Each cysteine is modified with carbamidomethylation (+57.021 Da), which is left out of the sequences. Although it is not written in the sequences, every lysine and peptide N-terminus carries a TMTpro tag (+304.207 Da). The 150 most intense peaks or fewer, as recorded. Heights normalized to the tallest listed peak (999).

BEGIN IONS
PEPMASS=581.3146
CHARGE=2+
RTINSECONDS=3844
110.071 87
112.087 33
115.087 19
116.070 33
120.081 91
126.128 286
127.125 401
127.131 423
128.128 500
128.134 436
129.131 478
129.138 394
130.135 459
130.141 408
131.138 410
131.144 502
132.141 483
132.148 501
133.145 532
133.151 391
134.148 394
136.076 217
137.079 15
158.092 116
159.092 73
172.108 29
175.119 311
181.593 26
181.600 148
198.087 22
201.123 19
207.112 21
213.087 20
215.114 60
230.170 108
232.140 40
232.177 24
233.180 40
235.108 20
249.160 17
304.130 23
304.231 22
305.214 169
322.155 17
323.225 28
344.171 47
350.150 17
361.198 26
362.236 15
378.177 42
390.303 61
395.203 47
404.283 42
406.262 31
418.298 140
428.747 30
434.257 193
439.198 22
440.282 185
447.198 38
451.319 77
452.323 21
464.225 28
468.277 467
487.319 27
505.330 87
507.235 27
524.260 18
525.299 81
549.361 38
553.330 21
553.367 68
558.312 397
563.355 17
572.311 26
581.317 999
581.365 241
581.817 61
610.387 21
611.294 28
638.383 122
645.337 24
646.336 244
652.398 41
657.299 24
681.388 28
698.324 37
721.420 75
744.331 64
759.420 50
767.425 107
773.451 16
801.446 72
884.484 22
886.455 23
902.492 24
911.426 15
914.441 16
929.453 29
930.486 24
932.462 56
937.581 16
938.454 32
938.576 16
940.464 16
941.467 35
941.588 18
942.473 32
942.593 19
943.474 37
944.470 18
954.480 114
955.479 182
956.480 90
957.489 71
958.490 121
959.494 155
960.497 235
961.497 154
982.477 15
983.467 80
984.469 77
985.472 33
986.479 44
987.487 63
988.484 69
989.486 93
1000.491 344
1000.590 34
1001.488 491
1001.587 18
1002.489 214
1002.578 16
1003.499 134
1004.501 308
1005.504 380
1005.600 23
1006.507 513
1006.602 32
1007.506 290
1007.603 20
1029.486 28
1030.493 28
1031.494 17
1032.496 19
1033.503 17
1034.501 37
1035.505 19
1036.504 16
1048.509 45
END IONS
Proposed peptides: {"LSFS[Formyl]YGR": "90%"}
Modifications: formylation on S4; Explained intensity: 53%; Bonds covered: 6 of 6; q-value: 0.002; Protein: Fructose-bisphosphate aldolase B (Aldob, Q91Y97); Residues: 298-304; Organism: Mus musculus; Residues whose order the peaks leave open: none
Assignments:
112.087,imm. R-NH3
120.081,imm. F
126.128,reporter
127.125,reporter
127.131,reporter
128.128,reporter
128.134,reporter
129.131,reporter
129.138,reporter
130.135,reporter
130.141,reporter
131.138,reporter
131.144,reporter
132.141,reporter
132.148,reporter
133.145,reporter
133.151,reporter
134.148,reporter
136.076,imm. Y
137.079,imm. Y M+1
158.092,y1-NH3
175.119,y1
215.114,y2-NH3
232.140,y2
305.214,whole tag
378.177,y3-NH3
390.303,a1
395.203,y3
418.298,b1
487.319,b2-H2O
505.330,b2
572.311,precursor-H2O++
581.317,precursor++
581.817,precursor++ M+1
652.398,b3
657.299,y5
744.331,y6
767.425,b4
902.492,a5
930.486,b5

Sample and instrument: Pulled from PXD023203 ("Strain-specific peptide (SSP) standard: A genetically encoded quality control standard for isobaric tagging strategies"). The origin of the sample is Mus musculus. Sample details: material: liver; mixed channels: liver from 8 mouse strains (129S1/SvImJ, A/J, C57BL/6J, CAST/EiJ, NOD/ShiLtJ, NZO/HlLtJ, PWK/PhJ, WSB/EiJ). The protein sample was treated with trypsin for digestion. For these measurements the instrument was Orbitrap Eclipse and fragmentation was done by HCD.